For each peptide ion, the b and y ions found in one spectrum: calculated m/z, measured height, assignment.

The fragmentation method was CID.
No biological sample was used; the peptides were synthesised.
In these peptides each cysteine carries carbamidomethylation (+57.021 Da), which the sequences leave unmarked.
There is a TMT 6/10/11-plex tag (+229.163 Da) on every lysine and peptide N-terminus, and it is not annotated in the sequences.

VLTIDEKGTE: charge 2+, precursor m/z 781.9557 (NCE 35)
329.239	546	b1
396.719	10	y5(2+)
442.323	422	b2
510.774	10	y7(2+)
543.370	412	b3
561.298	21	y8(2+)
617.840	206	y9(2+)
629.395	679	b7(2+)
656.454	227	b4
657.905	319	b8(2+)
663.387	556	y4
708.429	999	b9(2+)
771.481	803	b5
792.430	906	y5
900.524	299	b6
907.457	453	y6
1020.541	371	y7
1121.589	659	y8
1234.673	731	y9

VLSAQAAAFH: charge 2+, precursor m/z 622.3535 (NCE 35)
303.145	330	y2
329.239	70	b1
358.180	10	y7(2+)
374.182	100	y3
442.323	90	b2
445.219	70	y4
458.238	20	y9(2+)
516.257	70	y5
529.355	80	b3
600.392	200	b4
644.315	10	y6
715.352	40	y7
728.450	190	b5
799.488	260	b6
802.384	60	y8
870.525	460	b7
915.468	80	y9
941.562	999	b8
1088.630	919	b9

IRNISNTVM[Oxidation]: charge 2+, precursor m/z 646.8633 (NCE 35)
265.122	30	y2
343.254	20	b1
363.745	10	b4(2+)
464.282	60	b6(2+)
480.212	10	y4
499.355	20	b2
514.806	220	b7(2+)
564.340	999	b8(2+)
613.398	30	b3
726.482	40	b4
813.514	20	b5
927.557	50	b6
950.472	20	y8
1028.605	60	b7
1127.673	120	b8

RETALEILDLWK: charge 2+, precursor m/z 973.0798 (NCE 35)
376.276	967	y1
386.271	53	b1
465.266	11	b6(2+)
515.314	21	b2
521.808	32	b7(2+)
562.355	149	y2
573.342	21	y7(2+)
616.362	21	b3
629.884	21	y8(2+)
635.864	106	b9(2+)
675.439	882	y3
687.399	351	b4
692.406	32	b10(2+)
715.926	21	y10(2+)
780.448	11	y11(2+)
785.446	117	b11(2+)
790.466	138	y4
800.483	85	b5
903.550	74	y5
929.525	393	b6
1016.634	159	y6
1042.609	53	b7
1145.677	42	y7
1155.693	181	b8
1258.761	53	y8
1270.720	999	b9
1329.798	21	y9
1383.804	117	b10
1430.846	64	y10
1559.888	74	y11
1569.884	170	b11

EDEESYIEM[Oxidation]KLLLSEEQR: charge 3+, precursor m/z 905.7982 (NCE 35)
474.240	666	b2
874.463	999	y7
978.008	333	b12(2+)
1034.550	333	b13(2+)
1121.577	333	y16(2+)
1207.109	666	b16(2+)

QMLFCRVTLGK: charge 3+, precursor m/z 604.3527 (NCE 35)
188.642	14	y1(2+)
358.229	123	b1
376.276	123	y1
433.297	342	y2
451.803	41	y6(2+)
489.269	219	b2
531.818	41	y7(2+)
533.280	274	b6(2+)
546.381	205	y3
582.815	999	b7(2+)
633.338	55	b8(2+)
647.429	246	y4
661.894	137	y9(2+)
689.880	41	b9(2+)
718.391	68	b10(2+)
727.415	465	y10(2+)
746.497	205	y5
749.422	192	b4
909.452	55	b5

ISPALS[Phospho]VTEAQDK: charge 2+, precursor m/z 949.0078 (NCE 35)
343.254	130	b1
376.276	360	y1
430.286	120	b2
491.303	40	y2
527.339	30	b3
593.781	10	y8(2+)
598.376	50	b4
619.361	40	y3
650.323	10	y9(2+)
685.842	60	y10(2+)
690.398	140	y4
711.460	100	b5
734.368	30	y11(2+)
777.884	30	y12(2+)
819.441	110	y5
878.459	40	b6
920.489	999	y6
977.527	10	b7
1019.557	100	y7
1078.575	10	b8
1186.555	70	y8
1207.617	40	b9
1278.654	30	b10
1299.640	30	y9
1370.677	130	y10
1406.713	20	b11
1467.729	90	y11
1521.740	90	b12
1554.761	40	y12

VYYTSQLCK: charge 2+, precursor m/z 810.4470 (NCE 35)
329.239	539	b1
376.276	589	y1
389.228	20	y4(2+)
492.302	599	b2
536.306	629	y2
564.800	110	y7(2+)
646.331	50	y8(2+)
649.390	490	y3
655.365	609	b3
756.413	609	b4
777.449	370	y4
843.445	210	b5
864.481	589	y5
965.529	769	y6
971.504	340	b6
1084.588	370	b7
1128.592	749	y7
1244.618	310	b8
1291.655	999	y8

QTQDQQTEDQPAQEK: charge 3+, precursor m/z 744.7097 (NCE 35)
317.192	18	y3(2+)
358.229	53	b1
376.276	315	y1
401.237	579	y5(2+)
459.276	35	b2
465.266	53	y6(2+)
505.318	350	y2
522.780	123	y7(2+)
587.335	158	b3
633.377	245	y3
637.825	88	y9(2+)
701.854	140	y10(2+)
702.362	88	b4
704.414	280	y4
765.883	18	y11(2+)
801.467	999	y5
823.397	193	y12(2+)
830.421	140	b5
887.426	140	y13(2+)
929.525	473	y6
958.479	280	b6
1044.552	70	y7
1059.527	105	b7
1173.595	35	y8
1188.569	105	b8
1303.596	70	b9
1431.655	298	b10

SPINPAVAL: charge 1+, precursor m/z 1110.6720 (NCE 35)
317.202	20	b1
470.297	40	y5
527.339	140	b3
584.340	10	y6
641.382	729	b4
738.435	80	b5
794.477	140	y8
809.472	559	b6
908.540	999	b7
979.577	759	b8

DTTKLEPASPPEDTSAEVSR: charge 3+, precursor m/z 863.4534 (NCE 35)
345.197	50	b1
361.219	50	y3
446.245	10	b2
452.779	90	b4(2+)
490.262	10	y4
509.321	220	b5(2+)
545.754	60	y10(2+)
547.292	20	b3
561.299	40	y5
573.842	999	b6(2+)
594.281	490	y11(2+)
622.369	130	b7(2+)
637.797	30	y12(2+)
648.331	60	y6
657.887	370	b8(2+)
701.403	619	b9(2+)
721.842	90	y14(2+)
749.379	330	y7
786.363	20	y15(2+)
798.456	10	b11(2+)
842.905	90	y16(2+)
904.550	20	b4
920.491	260	b13(2+)
971.014	20	b14(2+)
993.448	50	y9
1017.634	40	b5
1050.049	30	b16(2+)
1090.501	190	y10
1114.570	110	b17(2+)
1122.581	90	y19(2+)
1146.677	200	b6
1164.105	20	b18(2+)
1187.554	420	y11
1207.621	70	b19(2+)
1274.586	130	y12
1314.767	40	b8
1345.623	20	y13
1401.799	150	b9
1442.676	370	y14
1571.718	30	y15
1684.802	20	y16

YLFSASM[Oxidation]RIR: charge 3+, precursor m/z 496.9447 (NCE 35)
506.318	999	b2
601.315	999	b8(2+)
653.386	999	b3
657.858	999	b9(2+)

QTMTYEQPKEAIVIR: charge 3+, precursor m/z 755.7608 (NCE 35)
288.203	13	y2
358.229	216	b1
387.271	95	y3
459.276	122	b2
500.355	54	y4
529.350	27	y7(2+)
571.393	351	y5
577.877	607	y8(2+)
590.317	162	b3
641.906	729	y9(2+)
691.365	338	b4
700.435	149	y6
706.427	270	y10(2+)
783.424	175	b9(2+)
787.959	203	y11(2+)
838.483	297	y12(2+)
847.945	607	b10(2+)
854.428	230	b5
883.463	554	b11(2+)
904.003	162	y13(2+)
940.005	729	b12(2+)
954.527	999	y14(2+)
983.471	567	b6
989.540	904	b13(2+)
1046.082	621	b14(2+)
1057.693	310	y7
1111.529	283	b7
1154.746	310	y8
1282.804	81	y9
1411.847	40	y10
1574.910	13	y11